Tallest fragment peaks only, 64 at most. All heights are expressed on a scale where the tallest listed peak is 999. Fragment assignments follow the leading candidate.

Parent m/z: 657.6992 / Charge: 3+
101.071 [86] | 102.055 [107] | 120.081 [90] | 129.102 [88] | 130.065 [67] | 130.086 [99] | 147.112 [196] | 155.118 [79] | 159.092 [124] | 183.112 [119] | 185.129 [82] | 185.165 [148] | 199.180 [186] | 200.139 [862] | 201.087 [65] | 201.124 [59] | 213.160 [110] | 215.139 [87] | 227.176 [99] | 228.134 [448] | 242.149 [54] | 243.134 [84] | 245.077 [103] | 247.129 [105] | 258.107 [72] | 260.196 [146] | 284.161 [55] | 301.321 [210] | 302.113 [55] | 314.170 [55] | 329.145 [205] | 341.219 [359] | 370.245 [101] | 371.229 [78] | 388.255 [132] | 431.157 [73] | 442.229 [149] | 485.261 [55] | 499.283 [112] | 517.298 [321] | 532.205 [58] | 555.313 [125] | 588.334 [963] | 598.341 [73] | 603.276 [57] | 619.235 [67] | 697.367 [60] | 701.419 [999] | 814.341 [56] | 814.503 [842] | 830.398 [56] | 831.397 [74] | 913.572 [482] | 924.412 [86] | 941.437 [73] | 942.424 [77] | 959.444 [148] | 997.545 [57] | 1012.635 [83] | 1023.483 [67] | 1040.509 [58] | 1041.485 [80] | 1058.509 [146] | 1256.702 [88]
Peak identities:
147.112	y1
260.196	y2
388.255	y3
517.298	y4
588.334	y5
701.419	y6
814.503	y7
913.572	y8
1012.635	y9
1256.702	y11
228.134	b2
341.219	b3
830.398	b7
959.444	b8
1058.509	b9
129.102	y1-H2O
130.086	y1-NH3
370.245	y3-H2O
371.229	y3-NH3
499.283	y4-H2O
697.367	b6-H2O
941.437	b8-H2O
942.424	b8-NH3
1040.509	b9-H2O
1041.485	b9-NH3
200.139	a2
183.112	internal-LS-H2O
185.129	internal-IA
185.165	internal-VL-CO
199.180	internal-LL-CO
201.087	internal-AE
201.124	internal-LS
213.160	internal-VL
227.176	internal-LL
242.149	internal-QL
245.077	internal-DE
258.107	internal-EQ
302.113	internal-WD
314.170	internal-IAE
329.145	internal-AEQ
431.157	internal-WDE
442.229	internal-IAEQ
532.205	internal-TWDE
101.071	imm. Q
102.055	imm. E
159.092	imm. W
Interpretation: NLLSTWDEVVLIAEQLK (confident, 99%)
Mods: none; Elemental formula: C90H147N21O28; Precursor error: +1.7 ppm; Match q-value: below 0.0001; Protein's organism: Mus musculus; Observed mass: 1970.076 Da; Residues the ladder does not order: N1-L2, S4-W6

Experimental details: Derived from Mus musculus. Protease: trypsin. Instrument: Q Exactive HF; fragmentation: HCD.